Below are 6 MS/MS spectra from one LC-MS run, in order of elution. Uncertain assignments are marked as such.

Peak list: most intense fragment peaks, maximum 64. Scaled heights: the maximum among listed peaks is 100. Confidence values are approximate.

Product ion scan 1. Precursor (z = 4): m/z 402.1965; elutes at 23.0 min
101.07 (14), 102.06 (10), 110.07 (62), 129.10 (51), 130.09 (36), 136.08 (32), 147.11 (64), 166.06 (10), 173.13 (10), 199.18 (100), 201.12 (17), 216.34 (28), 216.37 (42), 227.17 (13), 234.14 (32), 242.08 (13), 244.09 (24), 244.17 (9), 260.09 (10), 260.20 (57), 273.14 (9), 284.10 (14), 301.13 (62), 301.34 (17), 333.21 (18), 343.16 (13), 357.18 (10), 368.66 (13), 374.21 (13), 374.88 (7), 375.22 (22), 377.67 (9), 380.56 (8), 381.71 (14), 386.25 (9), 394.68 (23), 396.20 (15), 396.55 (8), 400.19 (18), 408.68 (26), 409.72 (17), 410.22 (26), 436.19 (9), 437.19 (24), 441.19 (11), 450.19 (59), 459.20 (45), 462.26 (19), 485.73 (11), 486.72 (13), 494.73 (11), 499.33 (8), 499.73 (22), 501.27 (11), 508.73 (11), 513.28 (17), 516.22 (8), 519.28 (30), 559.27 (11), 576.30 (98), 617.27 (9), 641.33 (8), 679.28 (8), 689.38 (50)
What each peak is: Q immonium 101.07, H immonium 110.07, y1-H2O 129.10, y1-NH3 130.09, Y immonium 136.08, y1 147.11, TV-CO internal 173.13, TV internal 201.12, GSD-H2O internal 242.08, GSD internal 260.09, y2 260.20, a2 273.14, b2 301.13, y3 375.22, b6++ 408.68, b7-H2O++ 450.19, b7++ 459.20, y4 462.26, b8-H2O++ 499.73, y5-H2O 501.27, b8++ 508.73, b4 516.22, y5 519.28, b5 679.28, y7 689.38
Candidates, best first: {"YHSQYHTVAGSDIK": "99%"}
Elemental formula: C71H104N20O23; Theoretical neutral mass: 1604.7583 Da; Precursor error: -0.9 ppm; Neutral mass: 1604.757 Da

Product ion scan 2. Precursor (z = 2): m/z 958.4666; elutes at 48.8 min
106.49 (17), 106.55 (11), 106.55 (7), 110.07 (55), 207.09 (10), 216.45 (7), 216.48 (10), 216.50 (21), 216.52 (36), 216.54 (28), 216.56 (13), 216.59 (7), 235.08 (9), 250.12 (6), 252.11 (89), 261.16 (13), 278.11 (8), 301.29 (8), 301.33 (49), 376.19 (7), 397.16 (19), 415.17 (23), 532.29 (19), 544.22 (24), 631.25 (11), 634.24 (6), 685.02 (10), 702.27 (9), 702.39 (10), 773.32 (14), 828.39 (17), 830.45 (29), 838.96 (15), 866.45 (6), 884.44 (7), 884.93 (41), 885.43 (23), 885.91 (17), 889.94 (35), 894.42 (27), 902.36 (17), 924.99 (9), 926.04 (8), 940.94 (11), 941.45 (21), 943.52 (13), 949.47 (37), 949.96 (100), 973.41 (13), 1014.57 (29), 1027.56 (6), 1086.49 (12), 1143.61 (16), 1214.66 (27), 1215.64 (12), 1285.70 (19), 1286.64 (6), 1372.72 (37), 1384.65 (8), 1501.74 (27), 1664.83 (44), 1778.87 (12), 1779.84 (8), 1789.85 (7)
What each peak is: H immonium 110.07, b2-NH3 235.08, NY-CO internal 250.12, b2 252.11, y2 261.16, NY internal 278.11, y3 376.19, b3-H2O 397.16, b3 415.17, y4 532.29, b4 544.22, b5 631.25, y6 702.39, b7 773.32, b15++ 828.39, y7 830.45, b16++ 885.43, y16++ 889.94, b8 902.36, y8 943.52, prec-H2O++ 949.47, prec-NH3++ 949.96, b9 973.41, y9 1014.57, b10 1086.49, y10 1143.61, y11 1214.66, y12 1285.70, y13 1372.72, b13 1384.65, y14 1501.74, y15 1664.83, y16 1778.87
Candidates, best first: {"HNYESAAEAIQAVRDNK": "99%"}
Elemental formula: C80H126N26O29; Theoretical neutral mass: 1914.9184 Da; Precursor error: +0.1 ppm; Neutral mass: 1914.919 Da

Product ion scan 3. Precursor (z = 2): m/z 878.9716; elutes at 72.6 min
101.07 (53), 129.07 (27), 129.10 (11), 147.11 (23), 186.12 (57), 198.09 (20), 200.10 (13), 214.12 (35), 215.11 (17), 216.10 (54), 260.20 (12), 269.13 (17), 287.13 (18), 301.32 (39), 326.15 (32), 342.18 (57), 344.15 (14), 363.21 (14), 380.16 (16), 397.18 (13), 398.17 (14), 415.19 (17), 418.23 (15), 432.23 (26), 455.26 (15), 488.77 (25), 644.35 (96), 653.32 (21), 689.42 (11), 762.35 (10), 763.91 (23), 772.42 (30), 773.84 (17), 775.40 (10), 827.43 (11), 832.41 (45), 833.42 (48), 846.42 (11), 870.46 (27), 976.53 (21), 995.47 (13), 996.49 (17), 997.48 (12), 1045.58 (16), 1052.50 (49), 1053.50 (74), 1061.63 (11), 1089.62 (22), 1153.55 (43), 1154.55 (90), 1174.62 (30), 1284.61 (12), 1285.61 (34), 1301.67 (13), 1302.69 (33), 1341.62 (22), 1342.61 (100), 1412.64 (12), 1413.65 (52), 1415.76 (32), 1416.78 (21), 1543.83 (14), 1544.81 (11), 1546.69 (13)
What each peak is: Q immonium 101.07, y1-H2O 129.10, y1 147.11, a2 186.12, b2 214.12, y2 260.20, b3 342.18, y3 363.21, b4 455.26, y6 689.42, y13-NH3++ 763.91, y13++ 772.42, prec-NH3++ 870.46, y9 1045.58, y10 1174.62, y11 1302.69, y12 1415.76, y13 1543.83
Candidates, best first: {"NVQLQENEIRGLCLK": "99%"}
Elemental formula: C74H129N23O24S; Theoretical neutral mass: 1755.9302 Da; Precursor error: -0.9 ppm; Neutral mass: 1755.929 Da
Likely also present: LMRHDPLLIPGNDQIDNMDSNVK (3+, m/z 879.11): b5 653.32, b8 976.53, b9 1089.62, y14 1546.69

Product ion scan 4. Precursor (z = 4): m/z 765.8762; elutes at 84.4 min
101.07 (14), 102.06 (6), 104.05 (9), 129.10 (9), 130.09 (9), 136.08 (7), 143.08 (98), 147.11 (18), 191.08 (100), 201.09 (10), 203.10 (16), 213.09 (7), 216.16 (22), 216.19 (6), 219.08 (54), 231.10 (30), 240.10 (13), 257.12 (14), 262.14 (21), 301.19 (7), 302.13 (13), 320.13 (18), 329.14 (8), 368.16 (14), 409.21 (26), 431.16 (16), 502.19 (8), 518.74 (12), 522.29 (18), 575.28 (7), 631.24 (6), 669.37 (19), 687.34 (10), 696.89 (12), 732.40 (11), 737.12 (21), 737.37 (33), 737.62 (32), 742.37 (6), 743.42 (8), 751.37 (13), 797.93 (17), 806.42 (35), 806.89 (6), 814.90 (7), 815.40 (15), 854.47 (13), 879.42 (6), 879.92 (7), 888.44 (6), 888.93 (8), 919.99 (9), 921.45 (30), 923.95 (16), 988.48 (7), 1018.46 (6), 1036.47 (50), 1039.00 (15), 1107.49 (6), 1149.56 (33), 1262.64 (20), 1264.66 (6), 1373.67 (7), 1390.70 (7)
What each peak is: Q immonium 101.07, E immonium 102.06, M immonium 104.05, y1-H2O 129.10, y1-NH3 130.09, Y immonium 136.08, y1 147.11, b2 213.09, y3 301.19, y13++ 696.89, y14++ 732.40, y7 743.42, y15++ 797.93, y16++ 854.47, y17++ 919.99
Candidates, best first: {"DPRTVYGGGCSEMLMAHAVTQLANRTPGK": "90%"}
Elemental formula: C128H210N40O41S3; Theoretical neutral mass: 3059.4739 Da; Precursor error: +0.6 ppm; Neutral mass: 3059.476 Da

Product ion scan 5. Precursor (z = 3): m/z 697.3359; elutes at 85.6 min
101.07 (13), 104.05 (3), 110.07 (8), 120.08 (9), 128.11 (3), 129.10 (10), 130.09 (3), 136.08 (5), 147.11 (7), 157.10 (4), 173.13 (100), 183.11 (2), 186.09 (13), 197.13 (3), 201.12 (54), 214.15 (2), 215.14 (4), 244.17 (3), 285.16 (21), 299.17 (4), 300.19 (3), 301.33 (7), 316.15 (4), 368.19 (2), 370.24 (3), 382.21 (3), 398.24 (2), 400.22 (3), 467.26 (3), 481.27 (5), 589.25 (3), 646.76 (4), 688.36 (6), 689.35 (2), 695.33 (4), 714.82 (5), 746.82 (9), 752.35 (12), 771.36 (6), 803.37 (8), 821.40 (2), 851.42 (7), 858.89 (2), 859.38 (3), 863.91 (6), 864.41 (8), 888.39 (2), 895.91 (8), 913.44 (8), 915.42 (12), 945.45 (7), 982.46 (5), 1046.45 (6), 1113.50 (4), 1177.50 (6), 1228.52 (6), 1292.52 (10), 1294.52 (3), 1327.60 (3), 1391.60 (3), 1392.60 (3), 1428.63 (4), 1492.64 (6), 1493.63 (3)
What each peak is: Q immonium 101.07, M immonium 104.05, y1-H2O 129.10, y1-NH3 130.09, Y immonium 136.08, y1 147.11, VG internal 157.10, a2 173.13, b2-H2O 183.11, GQ internal 186.09, IT-H2O internal 197.13, b2 201.12, IT internal 215.14, VGQ internal 285.16, GQI internal 299.17, b3 300.19, TVD internal 316.15, VGQI internal 398.24, GQIT internal 400.22, b5-H2O 467.26, y10++ 589.25, y11++ 646.76, y7-CH4SO 688.36, y6 695.33, y13-CH4SO++ 714.82, y13++ 746.82, y7 752.35, y14-CH4SO++ 771.36, y14++ 803.37, y8-CH4SO 851.42, y15-NH3++ 858.89, y15-NH3++ isotope 859.38, y16-CH4SO++ 863.91, y16-CH4SO++ isotope 864.41, y16++ 895.91, y17-CH4SO++ 913.44, y8 915.42, y17++ 945.45, y9-CH4SO 982.46, y9 1046.45, y10-CH4SO 1113.50, y10 1177.50, y11-CH4SO 1228.52, y11 1292.52, y12-CH4SO 1327.60, y12 1391.60, y12 isotope 1392.60, y13-CH4SO 1428.63, y13 1492.64
Candidates, best first: {"TVVGQITVDMMYGGM[+15.9949]RGMK": "60%", "TVVGQITVDMMYGGMRGM[+15.9949]K": "40%"}
Too few site-determining ions to place the modification firmly.
Neutral mass: 2088.986 Da

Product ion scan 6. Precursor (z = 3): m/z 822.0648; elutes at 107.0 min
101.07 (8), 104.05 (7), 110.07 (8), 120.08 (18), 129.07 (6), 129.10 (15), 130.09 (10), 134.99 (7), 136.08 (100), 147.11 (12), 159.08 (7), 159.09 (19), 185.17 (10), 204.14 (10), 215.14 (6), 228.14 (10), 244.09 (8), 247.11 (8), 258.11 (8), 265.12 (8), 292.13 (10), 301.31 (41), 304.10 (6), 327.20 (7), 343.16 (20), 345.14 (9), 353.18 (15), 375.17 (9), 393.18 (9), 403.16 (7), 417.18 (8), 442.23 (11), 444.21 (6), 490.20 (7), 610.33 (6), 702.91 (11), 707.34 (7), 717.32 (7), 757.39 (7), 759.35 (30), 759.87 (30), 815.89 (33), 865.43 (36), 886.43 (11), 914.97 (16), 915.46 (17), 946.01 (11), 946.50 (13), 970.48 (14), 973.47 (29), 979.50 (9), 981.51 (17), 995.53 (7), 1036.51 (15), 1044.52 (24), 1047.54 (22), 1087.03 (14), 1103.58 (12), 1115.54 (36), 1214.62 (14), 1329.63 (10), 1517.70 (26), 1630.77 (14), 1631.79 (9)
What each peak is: a2 101.07, M immonium 104.05, F immonium 120.08, b2 129.07, y1-H2O 129.10, y1-NH3 130.09, Y immonium 136.08, y1 147.11, y2 204.14, QV internal 228.14, DQ internal 244.09, YT-H2O internal 247.11, YT internal 265.12, b3 292.13, GMD internal 304.10, QVV internal 327.20, DQV internal 343.16, TDQ internal 345.14, b4-H2O 375.17, b4 393.18, GMDV internal 403.16, IGMD internal 417.18, DQVV internal 442.23, b5-H2O 490.20, y5 610.33, b7-H2O 717.32, y6 757.39, y14++ 759.35, y15++ 815.89, y16++ 865.43, y7 886.43, y17++ 914.97, y18-NH3++ 970.48, y8 973.47, y19++ 1036.51, y9 1044.52, y20++ 1087.03, y10 1115.54, y11 1214.62, y12 1329.63, y14 1517.70, y15 1630.77
Candidates, best first: {"AGYTDQVVIGMDVAASEFYRSGK": "99%"}
Elemental formula: C108H166N28O36S; Theoretical neutral mass: 2463.1740 Da; Precursor error: -0.6 ppm; Neutral mass: 2463.173 Da

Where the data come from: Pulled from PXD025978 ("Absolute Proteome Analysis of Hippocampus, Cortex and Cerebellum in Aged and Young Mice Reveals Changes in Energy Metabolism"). The biological source of the sample is Mus musculus. Sample details: strain: C57BL/10J; extract: SDS lysate, MED FASP LysC and trypsin digest. The enzyme used for digestion was trypsin. How were the spectra acquired? On Q Exactive HF, using HCD.